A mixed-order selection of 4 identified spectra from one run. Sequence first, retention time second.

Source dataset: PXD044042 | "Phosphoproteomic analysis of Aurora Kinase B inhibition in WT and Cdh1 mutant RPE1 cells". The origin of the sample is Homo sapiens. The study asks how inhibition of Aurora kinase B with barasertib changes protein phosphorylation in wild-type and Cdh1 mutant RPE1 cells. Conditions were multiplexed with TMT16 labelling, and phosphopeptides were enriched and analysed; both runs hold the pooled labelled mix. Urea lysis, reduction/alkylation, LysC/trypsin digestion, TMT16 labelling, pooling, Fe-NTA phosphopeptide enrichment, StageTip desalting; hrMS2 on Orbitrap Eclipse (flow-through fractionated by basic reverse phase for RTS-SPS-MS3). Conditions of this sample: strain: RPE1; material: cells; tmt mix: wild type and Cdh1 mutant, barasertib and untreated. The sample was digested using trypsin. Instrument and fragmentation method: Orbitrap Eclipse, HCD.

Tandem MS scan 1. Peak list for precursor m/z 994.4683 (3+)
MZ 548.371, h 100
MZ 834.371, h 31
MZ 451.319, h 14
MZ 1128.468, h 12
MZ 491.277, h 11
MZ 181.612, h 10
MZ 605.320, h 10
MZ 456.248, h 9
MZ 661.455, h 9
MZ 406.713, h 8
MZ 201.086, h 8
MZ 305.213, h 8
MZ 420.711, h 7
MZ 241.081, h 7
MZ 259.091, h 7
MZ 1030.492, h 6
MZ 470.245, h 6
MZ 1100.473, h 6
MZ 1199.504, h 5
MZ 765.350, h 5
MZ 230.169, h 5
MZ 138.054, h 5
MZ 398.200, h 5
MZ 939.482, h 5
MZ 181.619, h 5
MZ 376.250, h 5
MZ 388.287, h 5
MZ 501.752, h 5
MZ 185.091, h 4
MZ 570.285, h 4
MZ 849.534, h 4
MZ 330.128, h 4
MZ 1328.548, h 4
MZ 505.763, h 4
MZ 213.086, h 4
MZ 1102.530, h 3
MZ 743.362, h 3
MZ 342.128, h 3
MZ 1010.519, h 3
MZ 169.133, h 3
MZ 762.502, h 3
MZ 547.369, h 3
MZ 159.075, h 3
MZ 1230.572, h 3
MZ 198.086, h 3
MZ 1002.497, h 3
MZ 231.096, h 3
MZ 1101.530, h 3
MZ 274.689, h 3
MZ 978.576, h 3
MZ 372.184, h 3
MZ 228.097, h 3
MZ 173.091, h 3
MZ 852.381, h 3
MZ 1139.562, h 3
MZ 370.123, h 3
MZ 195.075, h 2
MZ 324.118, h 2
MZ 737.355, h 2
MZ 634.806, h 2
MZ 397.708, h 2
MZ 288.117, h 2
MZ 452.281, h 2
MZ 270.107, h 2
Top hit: (tmtpro)-ADNC(cam)S(ph)PVAEEETTGSAESTLPK(tmtpro) (almost certain, 99%)
Ion assignments:
TG internal: 159.075
AE-CO internal: 173.091
AE internal: 201.086
ET-H2O internal: 213.086
ET internal: 231.096
EE-H2O internal: 241.081
EE internal: 259.091
SAE-H2O internal: 270.107
y(2)++: 274.689
SAE internal: 288.117
cleaved tag: 305.213
AEE internal: 330.128
b(1)+: 376.250
y(1)+: 451.319
b(2)+: 491.277
y(2)+: 548.371
b(3)+: 605.320
y(3)+: 661.455
a(4)+: 737.355
y(4)+: 762.502
b(4)+: 765.350
b(5)-H3PO4+: 834.371
y(5)+: 849.534
y(6)+: 978.576
b(7)-H3PO4+: 1030.492
a(7)+: 1100.473
b(8)-H3PO4+: 1101.530
b(8)-H3PO4+ isotope: 1102.530
b(7)+: 1128.468
b(8)+: 1199.504
b(9)-H3PO4+: 1230.572
b(9)+: 1328.548
RT: 43.6 min

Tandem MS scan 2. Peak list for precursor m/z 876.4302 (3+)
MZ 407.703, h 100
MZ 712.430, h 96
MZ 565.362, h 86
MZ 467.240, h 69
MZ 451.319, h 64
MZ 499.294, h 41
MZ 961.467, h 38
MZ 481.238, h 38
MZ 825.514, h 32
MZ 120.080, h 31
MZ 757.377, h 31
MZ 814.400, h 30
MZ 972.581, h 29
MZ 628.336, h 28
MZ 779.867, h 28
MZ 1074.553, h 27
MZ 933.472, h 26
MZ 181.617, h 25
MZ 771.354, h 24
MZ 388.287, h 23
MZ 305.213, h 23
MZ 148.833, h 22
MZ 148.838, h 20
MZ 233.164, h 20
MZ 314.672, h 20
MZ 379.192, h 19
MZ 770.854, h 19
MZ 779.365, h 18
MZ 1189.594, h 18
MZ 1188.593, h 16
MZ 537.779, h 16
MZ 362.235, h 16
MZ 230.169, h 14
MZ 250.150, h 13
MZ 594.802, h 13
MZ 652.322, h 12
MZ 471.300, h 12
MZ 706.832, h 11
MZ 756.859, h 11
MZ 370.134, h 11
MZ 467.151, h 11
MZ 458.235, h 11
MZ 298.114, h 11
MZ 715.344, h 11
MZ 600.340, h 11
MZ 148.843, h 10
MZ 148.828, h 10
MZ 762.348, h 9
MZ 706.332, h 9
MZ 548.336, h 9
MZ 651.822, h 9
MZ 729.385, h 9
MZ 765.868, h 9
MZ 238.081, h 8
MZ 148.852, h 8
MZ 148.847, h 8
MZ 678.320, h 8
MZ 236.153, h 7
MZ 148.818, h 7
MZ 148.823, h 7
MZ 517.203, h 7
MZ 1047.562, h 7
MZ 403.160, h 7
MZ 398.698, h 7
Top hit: (tmtpro)-GHEEGFLNNS(ph)GEFLFNK(tmtpro) (almost certain, 99%)
Ion assignments:
imm F: 120.080
b(2)++: 250.150
cleaved tag: 305.213
b(3)++: 314.672
b(1)+: 362.235
b(4)++: 379.192
b(5)-H2O++: 398.698
b(5)++: 407.703
y(1)+: 451.319
a(2)+: 471.300
b(6)++: 481.238
b(2)+: 499.294
b(7)++: 537.779
y(2)-NH3+: 548.336
y(2)+: 565.362
b(8)++: 594.802
a(3)+: 600.340
b(3)+: 628.336
b(9)++: 651.822
b(9)++ isotope: 652.322
y(3)+: 712.430
a(4)+: 729.385
b(4)+: 757.377
b(12)-H3PO4++: 779.365
b(12)-H3PO4++ isotope: 779.867
b(5)+: 814.400
y(4)+: 825.514
a(6)+: 933.472
b(6)+: 961.467
y(5)+: 972.581
b(7)+: 1074.553
b(8)+: 1188.593
b(8)+ isotope: 1189.594
RT: 84.0 min

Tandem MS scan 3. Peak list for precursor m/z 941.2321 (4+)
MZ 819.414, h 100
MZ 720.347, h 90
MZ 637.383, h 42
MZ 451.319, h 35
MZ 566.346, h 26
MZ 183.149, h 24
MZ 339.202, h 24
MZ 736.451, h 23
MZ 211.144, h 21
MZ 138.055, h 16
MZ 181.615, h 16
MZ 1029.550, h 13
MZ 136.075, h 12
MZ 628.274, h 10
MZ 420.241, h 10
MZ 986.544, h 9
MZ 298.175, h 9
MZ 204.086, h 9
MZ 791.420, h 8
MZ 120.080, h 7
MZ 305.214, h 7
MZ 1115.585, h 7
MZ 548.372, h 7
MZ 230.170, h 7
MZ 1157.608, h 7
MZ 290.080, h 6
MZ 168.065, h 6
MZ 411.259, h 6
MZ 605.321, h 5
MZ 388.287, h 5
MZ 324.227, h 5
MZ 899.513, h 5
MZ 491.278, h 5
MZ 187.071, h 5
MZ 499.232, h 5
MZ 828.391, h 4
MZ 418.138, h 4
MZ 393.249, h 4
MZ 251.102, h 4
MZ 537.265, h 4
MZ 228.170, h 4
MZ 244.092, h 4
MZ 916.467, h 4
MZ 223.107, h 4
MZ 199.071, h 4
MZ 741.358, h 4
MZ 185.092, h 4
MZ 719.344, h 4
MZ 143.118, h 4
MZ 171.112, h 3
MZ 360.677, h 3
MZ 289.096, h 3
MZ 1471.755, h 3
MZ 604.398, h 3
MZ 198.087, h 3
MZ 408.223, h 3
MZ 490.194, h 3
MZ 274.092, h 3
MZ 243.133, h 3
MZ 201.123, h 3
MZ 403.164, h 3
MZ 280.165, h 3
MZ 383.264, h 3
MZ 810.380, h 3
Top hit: (tmtpro)-DANDVPIQC(cam)EISPLISYAGEGLESYVADK(tmtpro) (almost certain, 99%)
Ion assignments:
imm Y: 136.075
GL-CO internal: 143.118
GL internal: 171.112
PI-CO internal: 183.149
SP internal: 185.092
GE internal: 187.071
IS internal: 201.123
PI internal: 211.144
SY-CO internal: 223.107
EI internal: 243.133
GEG internal: 244.092
SY internal: 251.102
ISP-H2O internal: 280.165
QC(cam) internal: 289.096
C(cam)E internal: 290.080
ISP internal: 298.175
cleaved tag: 305.214
PLI internal: 324.227
PIQ internal: 339.202
C(cam)EI internal: 403.164
ISPL internal: 411.259
QC(cam)E internal: 418.138
b(1)+: 420.241
y(1)+: 451.319
C(cam)EIS internal: 490.194
b(2)+: 491.278
PIQC(cam) internal: 499.232
y(2)+: 566.346
b(3)+: 605.321
PIQC(cam)E internal: 628.274
y(3)+: 637.383
b(4)+: 720.347
y(4)+: 736.451
PIQC(cam)EI internal: 741.358
a(5)+: 791.420
b(5)+: 819.414
y(5)+: 899.513
b(6)+: 916.467
y(6)+: 986.544
b(7)+: 1029.550
y(7)+: 1115.585
b(8)+: 1157.608
y(11)+: 1471.755
RT: 135.6 min

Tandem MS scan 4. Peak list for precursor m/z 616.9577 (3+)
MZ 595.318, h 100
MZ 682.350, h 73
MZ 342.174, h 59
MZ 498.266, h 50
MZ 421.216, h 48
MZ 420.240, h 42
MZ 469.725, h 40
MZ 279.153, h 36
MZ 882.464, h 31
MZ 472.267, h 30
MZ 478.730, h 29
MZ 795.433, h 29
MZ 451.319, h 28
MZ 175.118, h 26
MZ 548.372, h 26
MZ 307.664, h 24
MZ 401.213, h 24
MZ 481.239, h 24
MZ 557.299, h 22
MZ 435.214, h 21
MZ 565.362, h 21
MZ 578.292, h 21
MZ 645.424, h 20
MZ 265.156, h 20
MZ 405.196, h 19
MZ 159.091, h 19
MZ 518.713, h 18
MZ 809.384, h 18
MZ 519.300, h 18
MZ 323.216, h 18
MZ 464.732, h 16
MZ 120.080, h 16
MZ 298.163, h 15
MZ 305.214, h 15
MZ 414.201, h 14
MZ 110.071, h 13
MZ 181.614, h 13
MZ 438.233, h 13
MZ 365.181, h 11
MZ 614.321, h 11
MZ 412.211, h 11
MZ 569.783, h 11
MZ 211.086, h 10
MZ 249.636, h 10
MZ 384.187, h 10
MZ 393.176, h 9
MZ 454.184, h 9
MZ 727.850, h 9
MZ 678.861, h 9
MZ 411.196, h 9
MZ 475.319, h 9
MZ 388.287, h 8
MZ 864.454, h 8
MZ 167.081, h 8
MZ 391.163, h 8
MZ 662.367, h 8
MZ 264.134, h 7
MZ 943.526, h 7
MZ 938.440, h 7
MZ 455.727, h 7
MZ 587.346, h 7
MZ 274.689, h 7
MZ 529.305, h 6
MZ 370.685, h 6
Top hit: (tmtpro)-DHGS(ph)WSLSPPPER (almost certain, 99%)
Ion assignments:
imm H: 110.071
imm W: 159.091
y(1)+: 175.118
y(4)++: 249.636
b(2)++: 279.153
y(5)++: 298.163
cleaved tag: 305.214
b(3)++: 307.664
b(4)-H3PO4++: 342.174
y(3)-NH3+: 384.187
b(4)++: 391.163
y(3)+: 401.213
b(1)+: 420.240
b(5)-H3PO4++: 435.214
b(6)-H3PO4++: 478.730
y(4)-NH3+: 481.239
y(4)+: 498.266
b(6)-H2O++: 518.713
a(2)+: 529.305
b(2)+: 557.299
y(5)-NH3+: 578.292
y(5)+: 595.318
b(3)+: 614.321
y(6)+: 682.350
y(7)+: 795.433
y(8)-H2O+: 864.454
y(8)+: 882.464
RT: 30.6 min